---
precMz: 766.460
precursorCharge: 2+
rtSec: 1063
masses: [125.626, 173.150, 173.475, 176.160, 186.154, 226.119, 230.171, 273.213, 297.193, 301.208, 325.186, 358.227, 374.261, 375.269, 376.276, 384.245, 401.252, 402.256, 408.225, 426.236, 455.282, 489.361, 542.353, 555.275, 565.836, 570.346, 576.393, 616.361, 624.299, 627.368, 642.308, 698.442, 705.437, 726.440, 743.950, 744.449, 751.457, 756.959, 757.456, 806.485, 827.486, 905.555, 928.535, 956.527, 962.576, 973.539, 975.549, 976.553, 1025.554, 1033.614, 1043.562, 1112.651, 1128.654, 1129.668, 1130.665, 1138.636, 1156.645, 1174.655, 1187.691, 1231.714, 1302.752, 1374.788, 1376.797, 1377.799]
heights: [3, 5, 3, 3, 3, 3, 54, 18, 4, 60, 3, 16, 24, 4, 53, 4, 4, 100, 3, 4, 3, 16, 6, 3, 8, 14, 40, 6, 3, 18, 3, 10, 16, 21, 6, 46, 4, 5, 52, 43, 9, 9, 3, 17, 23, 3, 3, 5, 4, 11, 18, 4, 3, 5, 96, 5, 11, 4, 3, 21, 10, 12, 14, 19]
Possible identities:
1. [TMT6plex]-ATPAGVTESIK[TMT6plex]	99%
Chemical formula: C62[13C]8H120N14[15N]2O21
Calculated mass: 1530.9023 Da
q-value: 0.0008
Order not fixed by the main ion series: none
Peak identities: 226.12 [int. PAG]; 230.17 [cleaved tag]; 273.21 [a1]; 301.21 [b1]; 325.19 [int. PAGV]; 374.26 [a2]; 376.28 [y1]; 384.25 [b2-H2O]; 402.26 [b2]; 426.24 [int. PAGVT]; 489.36 [y2]; 542.35 [a4]; 555.28 [int. PAGVTE]; 565.84 [y9²⁺]; 570.35 [b4]; 576.39 [y3]; 616.36 [y10²⁺]; 627.37 [b5]; 698.44 [a6]; 705.44 [y4]; 726.44 [b6]; 757.46 [p-H2O²⁺]; 806.49 [y5]; 827.49 [b7]; 905.56 [y6]; 928.54 [a8]; 956.53 [b8]; 962.58 [y7]; 1025.55 [b9-H2O]; 1033.61 [y8]; 1043.56 [b9]; 1112.65 [y9-H2O]; 1128.65 [a10]; 1130.67 [y9]; 1138.64 [b10-H2O]; 1156.65 [b10]; 1231.71 [y10]

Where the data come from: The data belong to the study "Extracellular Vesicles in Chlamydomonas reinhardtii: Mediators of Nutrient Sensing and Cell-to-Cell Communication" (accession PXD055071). The material is from Chlamydomonas reinhardtii. The sample: material: extracellular vesicles from culture medium. Enzymatic digestion was performed using trypsin. Which instrument and fragmentation? Orbitrap Fusion and HCD.